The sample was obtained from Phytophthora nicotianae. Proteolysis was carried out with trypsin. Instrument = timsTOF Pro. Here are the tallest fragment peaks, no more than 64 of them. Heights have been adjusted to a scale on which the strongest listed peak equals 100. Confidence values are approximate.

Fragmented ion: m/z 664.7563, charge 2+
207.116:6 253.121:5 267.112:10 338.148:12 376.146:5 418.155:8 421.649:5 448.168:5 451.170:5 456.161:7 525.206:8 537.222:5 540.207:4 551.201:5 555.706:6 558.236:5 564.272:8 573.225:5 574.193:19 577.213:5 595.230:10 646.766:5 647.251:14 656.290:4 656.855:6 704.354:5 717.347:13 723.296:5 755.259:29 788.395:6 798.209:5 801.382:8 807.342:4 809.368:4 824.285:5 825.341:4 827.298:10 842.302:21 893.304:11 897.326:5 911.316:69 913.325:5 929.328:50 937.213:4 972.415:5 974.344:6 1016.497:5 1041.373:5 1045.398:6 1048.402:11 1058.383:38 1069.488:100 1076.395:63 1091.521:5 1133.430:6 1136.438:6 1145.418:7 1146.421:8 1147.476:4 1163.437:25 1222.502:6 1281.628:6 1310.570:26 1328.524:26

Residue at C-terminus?
Phenylalanine (F)

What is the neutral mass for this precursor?
Evaluating 2 × (m/z − 1.00728) gives 1327.498 Da.

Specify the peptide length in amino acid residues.
It has 11 residues.

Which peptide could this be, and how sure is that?
1) EHAPC(+57.02)C(+57.02)SSFSF (0.99)

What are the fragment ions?
253.121 y(2) | 267.112 b(2) | 338.148 b(3) | 421.649 b(7)++ | 456.161 b(8)-H2O++ | 573.225 b(10)-H2O++ | 577.213 b(5)-H2O | 595.230 b(5) | 755.259 b(6) | 824.285 b(7)-H2O | 842.302 b(7) | 911.316 b(8)-H2O | 929.328 b(8) | 1048.402 a(9) | 1058.383 b(9)-H2O | 1076.395 b(9) | 1145.418 b(10)-H2O | 1146.421 b(10)-H2O isotope | 1163.437 b(10)

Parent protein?
Cortactin-binding protein 2 (AM588_10001853, A0A0W8CQL9), residues 585 to 595; the same sequence is also encoded elsewhere (other genes: 3).

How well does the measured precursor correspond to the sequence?
+1.4 ppm, based on a calculated m/z of 664.7554.

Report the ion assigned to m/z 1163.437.
Ion b(10) is the peak at m/z 1163.437: the first 10 residues (EHAPCCSSFS), charge 1+.

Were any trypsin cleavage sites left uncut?
None present.